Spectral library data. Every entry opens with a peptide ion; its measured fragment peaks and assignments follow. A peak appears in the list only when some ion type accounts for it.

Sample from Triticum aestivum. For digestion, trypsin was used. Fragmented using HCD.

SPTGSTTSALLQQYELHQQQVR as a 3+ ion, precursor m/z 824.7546
110.071 | 424 <imm(H)>
136.076 | 417 <imm(Y)>
157.097 | 1000 <a2>
159.076 | 291 <int. TG>
171.113 | 282 <int. PT-CO>
175.120 | 706 <y1>
185.092 | 754 <b2>
199.108 | 314 <int. PT>
242.150 | 184 <int. LQ>
286.140 | 213 <b3>
343.160 | 257 <b4>
398.217 | 212 <y6^2+>
430.195 | 166 <b5>
530.309 | 310 <y4>
658.363 | 596 <y5>
720.356 | 214 <y11-NH3^2+>
785.412 | 263 <y12^2+>
795.422 | 892 <y6>
877.464 | 158 <y14^2+>
877.966 | 208 <y14^2+ M+1>
903.450 | 192 <b10>
908.505 | 515 <y7>
920.997 | 202 <y15^2+>
971.513 | 235 <y16^2+>
1036.021 | 480 <b19^2+>
1037.551 | 586 <y8>
1094.063 | 173 <y19^2+>
1094.561 | 303 <y19^2+ M+1>
1144.577 | 196 <b12>
1149.558 | 173 <b21^2+>
1200.612 | 628 <y9>
1328.669 | 544 <y10>
1439.703 | 196 <y11-NH3>
1456.728 | 523 <y11>
1569.819 | 289 <y12>
Probability correct: 0.99

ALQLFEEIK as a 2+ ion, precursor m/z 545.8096
120.081 | 1000 <imm(F)>
129.103 | 524 <y1-H2O>
130.086 | 77 <y1-NH3>
147.113 | 170 <y1>
157.134 | 787 <a2>
185.129 | 167 <b2>
260.198 | 92 <y2>
313.191 | 66 <b3>
389.242 | 61 <y3>
406.160 | 81 <int. FEE>
444.748 | 67 <y7-H2O^2+>
518.280 | 108 <y4>
519.250 | 61 <int. LFEE>
665.354 | 185 <y5>
778.438 | 168 <y6>
889.468 | 121 <y7-NH3>
906.500 | 63 <y7>
Probability correct: 0.99

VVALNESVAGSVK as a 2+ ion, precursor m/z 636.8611
129.103 | 999 <y1-H2O>
130.087 | 352 <y1-NH3>
147.113 | 626 <y1>
171.150 | 1000 <a2>
199.145 | 869 <b2>
228.134 | 163 <int. VAG>
240.133 | 117 <int. SVA-H2O>
258.145 | 161 <int. SVA>
270.182 | 502 <b3>
299.171 | 143 <int. ALN>
390.233 | 163 <y4>
461.274 | 310 <y5>
647.375 | 298 <y7>
776.417 | 244 <y8>
890.462 | 580 <y9>
1003.549 | 285 <y10>
1074.588 | 524 <y11>
Probability correct: 0.99